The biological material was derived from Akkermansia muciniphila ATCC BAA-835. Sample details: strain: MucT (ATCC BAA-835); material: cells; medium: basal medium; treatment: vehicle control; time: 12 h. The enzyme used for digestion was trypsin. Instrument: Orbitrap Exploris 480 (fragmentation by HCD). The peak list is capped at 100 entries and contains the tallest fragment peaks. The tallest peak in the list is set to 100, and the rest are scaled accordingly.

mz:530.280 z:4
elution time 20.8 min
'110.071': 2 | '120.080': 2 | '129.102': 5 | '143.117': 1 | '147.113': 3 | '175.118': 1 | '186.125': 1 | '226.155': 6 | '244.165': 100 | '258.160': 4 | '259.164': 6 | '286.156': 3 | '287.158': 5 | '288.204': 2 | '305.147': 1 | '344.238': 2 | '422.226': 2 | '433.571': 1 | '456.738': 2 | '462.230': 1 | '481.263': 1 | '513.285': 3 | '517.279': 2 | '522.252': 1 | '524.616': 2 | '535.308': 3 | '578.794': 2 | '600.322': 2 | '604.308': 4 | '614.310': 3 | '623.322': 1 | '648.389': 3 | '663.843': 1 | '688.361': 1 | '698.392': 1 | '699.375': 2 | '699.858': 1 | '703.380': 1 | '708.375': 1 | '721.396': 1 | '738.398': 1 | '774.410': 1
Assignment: ETAHEVIKEHAVAVSNDLR
Confidence: very likely, 90%
Mods: none; Elemental formula: C90H148N28O31; Calculated monoisotopic mass: 2117.0865 Da; Bonds covered: 7 of 18; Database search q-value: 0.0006; Protein match: Adenylosuccinate lyase (Amuc_1941, B2UNN8); Location: 386-404; Protein's organism: Akkermansia muciniphila; Measured neutral mass: 2117.091 Da
Assignments:
imm H	110.071
y1+	175.118
y2+	288.204
y4+	517.279
b10-H2O++	578.794
y5+	604.308
b11-H2O++	614.310
b11++	623.322
b12-H2O++	663.843
b13-H2O++	699.375
b13-NH3++	699.858
y6+	703.380
b13++	708.375
y7+	774.410